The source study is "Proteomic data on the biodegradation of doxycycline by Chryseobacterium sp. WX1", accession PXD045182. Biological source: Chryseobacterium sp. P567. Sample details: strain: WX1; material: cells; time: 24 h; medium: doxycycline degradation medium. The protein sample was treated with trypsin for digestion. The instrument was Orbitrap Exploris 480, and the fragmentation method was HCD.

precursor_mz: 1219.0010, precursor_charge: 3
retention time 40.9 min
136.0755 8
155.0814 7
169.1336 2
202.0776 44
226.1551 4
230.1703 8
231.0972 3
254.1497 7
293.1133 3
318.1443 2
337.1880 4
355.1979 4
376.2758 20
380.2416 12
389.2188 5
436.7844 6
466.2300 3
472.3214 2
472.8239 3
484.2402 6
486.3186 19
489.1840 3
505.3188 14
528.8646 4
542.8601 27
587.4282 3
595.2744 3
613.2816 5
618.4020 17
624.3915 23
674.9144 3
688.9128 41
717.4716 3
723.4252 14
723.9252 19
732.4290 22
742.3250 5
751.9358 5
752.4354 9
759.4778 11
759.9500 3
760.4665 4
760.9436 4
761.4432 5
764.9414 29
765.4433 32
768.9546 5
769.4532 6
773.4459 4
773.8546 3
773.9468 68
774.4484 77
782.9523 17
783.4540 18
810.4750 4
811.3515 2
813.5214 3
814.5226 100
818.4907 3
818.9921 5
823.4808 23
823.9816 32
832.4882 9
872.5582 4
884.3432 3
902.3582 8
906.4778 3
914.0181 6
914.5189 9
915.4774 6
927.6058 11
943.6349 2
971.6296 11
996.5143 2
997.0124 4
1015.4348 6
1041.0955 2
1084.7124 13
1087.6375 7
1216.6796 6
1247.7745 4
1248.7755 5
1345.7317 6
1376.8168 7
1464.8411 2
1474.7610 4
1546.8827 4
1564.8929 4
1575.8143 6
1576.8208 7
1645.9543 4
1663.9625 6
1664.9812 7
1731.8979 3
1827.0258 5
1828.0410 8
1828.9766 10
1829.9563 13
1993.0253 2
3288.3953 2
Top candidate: (+229.16)-K(+229.16)GDIVIYESTVYPGVTEEEC(+57.02)IPVLEK(+229.16)
Reliability: 99%
Next best: none
Mods: a TMT 6/10/11-plex tag on the N-terminus, a TMT 6/10/11-plex tag on K1, carbamidomethylation on C20 and a TMT 6/10/11-plex tag on K26
Elemental formula: C157[13C]12H271N32[15N]3O51S
Theoretical neutral mass: 3653.9723 Da
Neutral mass: 3653.981 Da
Order not shown by the fragments: G2-D3, G14-V15
Explained peaks:
136.0755,imm(Y)
155.0814,PG internal
230.1703,whole tag
231.0972,TE internal
254.1497,PGV internal
293.1133,YE internal
318.1443,YPG internal
355.1979,PGVT internal
376.2758,y1
380.2416,b3 2+
436.7844,b4 2+
484.2402,PGVTE internal
486.3186,b5 2+
489.1840,TEEE internal
505.3188,y2
542.8601,b6 2+
587.4282,b1
613.2816,PGVTEE internal
618.4020,y3
624.3915,b7 2+
688.9128,b8 2+
717.4716,y4
723.4252,b9-H2O 2+
723.9252,b9-H2O 2+ isotope
732.4290,b9 2+
759.4778,b3
773.9468,b10-H2O 2+
774.4484,b10-H2O 2+ isotope
782.9523,b10 2+
783.4540,b10 2+ isotope
814.5226,y5
823.4808,b11-H2O 2+
823.9816,b11-H2O 2+ isotope
832.4882,b11 2+
872.5582,b4
914.0181,b12 2+
914.5189,b12 2+ isotope
927.6058,y6
943.6349,a5
971.6296,b5
996.5143,y15 2+
997.0124,y15 2+ isotope
1084.7124,b6
1087.6375,y7
1216.6796,y8
1247.7745,b7
1248.7755,b7 isotope
1345.7317,y9
1376.8168,b8
1474.7610,y10
1546.8827,b10-H2O
1564.8929,b10
1575.8143,y11
1576.8208,y11 isotope
1645.9543,b11-H2O
1663.9625,b11
1731.8979,y13
1827.0258,b12
1828.0410,b12 isotope